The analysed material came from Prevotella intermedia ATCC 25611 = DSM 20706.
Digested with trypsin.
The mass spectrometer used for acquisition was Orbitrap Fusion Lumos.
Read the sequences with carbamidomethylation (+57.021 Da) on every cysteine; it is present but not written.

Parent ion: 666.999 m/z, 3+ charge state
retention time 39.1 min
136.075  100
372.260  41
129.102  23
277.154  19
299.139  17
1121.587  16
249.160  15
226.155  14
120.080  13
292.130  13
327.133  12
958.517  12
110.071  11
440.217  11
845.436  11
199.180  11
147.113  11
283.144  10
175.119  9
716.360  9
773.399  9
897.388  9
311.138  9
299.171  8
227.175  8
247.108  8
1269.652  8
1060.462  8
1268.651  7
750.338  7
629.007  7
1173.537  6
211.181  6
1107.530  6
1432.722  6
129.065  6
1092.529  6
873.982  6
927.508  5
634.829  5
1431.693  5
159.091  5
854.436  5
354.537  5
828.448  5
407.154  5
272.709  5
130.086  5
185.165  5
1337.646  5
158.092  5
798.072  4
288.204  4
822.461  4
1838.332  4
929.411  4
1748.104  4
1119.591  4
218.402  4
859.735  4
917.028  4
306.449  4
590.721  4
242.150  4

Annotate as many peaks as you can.
147.113 = y(1) +K; 372.260 = y(3) +PK; 845.436 = y(7); 958.517 = y(8) +I; 1121.587 = y(9) +Y; 1268.651 = y(10) +F; 634.829 = y(10)²⁺; 716.360 = y(11)²⁺ +Y; 854.436 = y(13)²⁺ +YL; 129.065 = b(2) +GA; 292.130 = b(3) +Y; 129.102 = y(1)-H2O; 130.086 = y(1)-NH3; 226.155 = int(PK); 249.160 = int(YL-CO); 277.154 = int(YL); 283.144 = int(YF-CO); 299.139 = int(YY-CO); 311.138 = int(YF); 327.133 = int(YY); 440.217 = int(YYL); 120.080 = immonium F; 136.075 = immonium Y; 1269.652 = y(10) M+1

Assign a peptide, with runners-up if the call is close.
{"GAYYLYFYIDN(+0.98)KDPKK": "probable, 90%"}

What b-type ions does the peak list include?
b2 and b3.

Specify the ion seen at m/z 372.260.
m/z 372.260 is y(3): the last 3 residues (PKK), charge 1+.

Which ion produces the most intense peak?
Assignment for m/z 136.075: immonium Y, i.e. the immonium ion of tyrosine.